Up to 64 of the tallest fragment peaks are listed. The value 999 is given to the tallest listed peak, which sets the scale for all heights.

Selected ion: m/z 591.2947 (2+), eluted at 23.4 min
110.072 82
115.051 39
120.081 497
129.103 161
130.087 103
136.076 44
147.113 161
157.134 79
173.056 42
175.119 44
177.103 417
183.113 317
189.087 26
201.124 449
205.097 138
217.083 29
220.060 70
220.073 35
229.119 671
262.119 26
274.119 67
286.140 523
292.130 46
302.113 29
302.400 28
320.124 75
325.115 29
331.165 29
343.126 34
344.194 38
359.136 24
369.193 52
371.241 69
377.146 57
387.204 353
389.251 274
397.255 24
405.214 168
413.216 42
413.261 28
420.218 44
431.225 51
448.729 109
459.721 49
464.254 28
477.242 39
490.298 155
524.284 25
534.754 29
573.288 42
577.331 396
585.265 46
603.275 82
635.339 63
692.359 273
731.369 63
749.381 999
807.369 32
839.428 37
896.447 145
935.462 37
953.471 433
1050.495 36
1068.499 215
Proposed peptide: LDGFGDSTK[+114.0429]K, probability 99%
PTMs: a diglycine remnant of ubiquitin on K9 | Precursor mass error: +2.1 ppm | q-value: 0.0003 | Source protein: Protein zwilch homolog (ZWILCH, Q9H900) | Position in protein: 309-318 | Measured neutral mass: 1180.575 Da | Stretches of unproven order: none
Fragment matches:
110.072 82 unassigned
115.051 39 unassigned
120.081 497 imm(F)
129.103 161 y1-H2O
130.087 103 y1-NH3
136.076 44 unassigned
147.113 161 y1
157.134 79 unassigned
173.056 42 DG internal
175.119 44 unassigned
177.103 417 GF-CO internal
183.113 317 unassigned
189.087 26 ST internal
201.124 449 a2
205.097 138 GF internal
217.083 29 unassigned
220.060 70 unassigned
220.073 35 unassigned
229.119 671 b2
262.119 26 GFG internal
274.119 67 unassigned
286.140 523 b3
292.130 46 unassigned
302.113 29 unassigned
302.400 28 unassigned
320.124 75 DGF internal
325.115 29 unassigned
331.165 29 unassigned
343.126 34 unassigned
344.194 38 TK[+114.0429] internal
359.136 24 unassigned
369.193 52 unassigned
371.241 69 y2-H2O
377.146 57 DGFG internal
387.204 353 unassigned
389.251 274 y2
397.255 24 unassigned
405.214 168 unassigned
413.216 42 STK[+114.0429]-H2O internal
413.261 28 unassigned
420.218 44 unassigned
431.225 51 STK[+114.0429] internal
448.729 109 y7^2+
459.721 49 unassigned
464.254 28 unassigned
477.242 39 y8^2+
490.298 155 y3
524.284 25 unassigned
534.754 29 y9^2+
573.288 42 unassigned
577.331 396 y4
585.265 46 unassigned
603.275 82 unassigned
635.339 63 unassigned
692.359 273 y5
731.369 63 y6-H2O
749.381 999 y6
807.369 32 unassigned
839.428 37 unassigned
896.447 145 y7
935.462 37 y8-H2O
953.471 433 y8
1050.495 36 y9-H2O
1068.499 215 y9

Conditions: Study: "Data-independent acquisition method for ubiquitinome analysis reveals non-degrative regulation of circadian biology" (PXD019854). Derived from Homo sapiens. Recorded for this sample: strain: U2OS; material: cells; treatment: MG132 (proteasome inhibitor); dose: 10 µM; time: 4 h; medium: DMEM with 10% fetal bovine serum; extract: diGly (K-ε-GG) antibody enrichment; fraction: pool P2. Proteolytic enzyme: trypsin. The instrument was Q Exactive, and the fragmentation method was HCD.